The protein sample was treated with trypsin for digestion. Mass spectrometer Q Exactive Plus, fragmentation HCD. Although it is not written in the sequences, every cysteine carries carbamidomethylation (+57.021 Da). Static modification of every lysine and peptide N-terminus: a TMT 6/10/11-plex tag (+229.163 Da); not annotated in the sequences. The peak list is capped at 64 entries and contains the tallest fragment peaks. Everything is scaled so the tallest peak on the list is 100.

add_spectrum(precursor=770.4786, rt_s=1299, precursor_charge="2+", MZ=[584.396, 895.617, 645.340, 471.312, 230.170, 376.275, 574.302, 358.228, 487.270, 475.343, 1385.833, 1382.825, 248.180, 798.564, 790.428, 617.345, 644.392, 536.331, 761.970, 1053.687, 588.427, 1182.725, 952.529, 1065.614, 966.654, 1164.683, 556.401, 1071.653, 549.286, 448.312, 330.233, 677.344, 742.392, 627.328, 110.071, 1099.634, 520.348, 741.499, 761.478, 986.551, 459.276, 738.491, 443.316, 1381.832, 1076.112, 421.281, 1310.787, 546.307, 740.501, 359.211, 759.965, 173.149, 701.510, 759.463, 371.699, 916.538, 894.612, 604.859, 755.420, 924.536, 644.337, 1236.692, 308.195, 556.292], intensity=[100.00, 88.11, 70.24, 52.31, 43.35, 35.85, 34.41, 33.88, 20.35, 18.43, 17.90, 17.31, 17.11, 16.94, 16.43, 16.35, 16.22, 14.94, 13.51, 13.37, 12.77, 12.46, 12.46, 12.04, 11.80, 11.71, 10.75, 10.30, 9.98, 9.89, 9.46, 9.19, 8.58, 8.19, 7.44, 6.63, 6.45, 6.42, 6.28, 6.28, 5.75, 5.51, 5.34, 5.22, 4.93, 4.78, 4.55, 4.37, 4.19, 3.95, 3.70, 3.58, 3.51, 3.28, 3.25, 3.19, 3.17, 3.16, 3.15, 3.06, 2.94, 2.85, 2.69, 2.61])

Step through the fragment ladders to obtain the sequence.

Precursor m/z 770.4786, charge 2+, neutral mass 1538.943 Da.

y ladder, starting at 19.018 for water plus a proton, read from the C-terminus:
y1 376.275: +357.257 = K(+229.16)
y2 475.343: +99.068 = V
y3 588.427: +113.084 = L/I
y4 701.510: +113.083 = L/I
y5 798.564: +97.054 = P
y6 895.617: +97.053 = P
y7 966.654: +71.037 = A
y8 1053.687: +87.033 = S
y9 1182.725: +129.038 = E
From the final y ion to the full peptide (MH+): 357.22 = Q with the terminal +229.16

Take a proton (1.007) as the start and read the b series from the N-terminus:
b1 358.228: +357.221 = Q with the terminal +229.16
b2 487.270: +129.042 = E
b3 574.302: +87.032 = S
b4 645.340: +71.038 = A
b5 742.392: +97.052 = P
b7 952.529: +210.137 = a gap (could be L/I + P, in either order)
b8 1065.614: +113.085 = L/I
b9 1164.683: +99.069 = V
Taking water and the last b ion from MH+ leaves 357.26 = K(+229.16)

Peptide: QESAPPLLVK | calculated mass: 1538.944 Da. Note that the steps do not separate L from I.

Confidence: 99%
Fragment matches: 895.62 y6, 645.34 b4, 230.17 tag ion, 376.28 y1, 574.30 b3, 358.23 b1, 487.27 b2, 475.34 y2, 798.56 y5, 617.35 a4, 761.97 precursor-NH3^2+, 1053.69 y8, 588.43 y3, 1182.73 y9, 952.53 b7, 1065.61 b8, 966.65 y7, 1164.68 b9, 448.31 y6^2+, 330.23 a1, 742.39 b5, 627.33 b4-H2O, 520.35 int(PPLLV), 761.48 precursor-H2O^2+, 459.28 a2, 421.28 int(PPLL), 546.31 a3, 701.51 y4, 924.54 a7, 308.20 int(PPL), 556.29 b3-H2O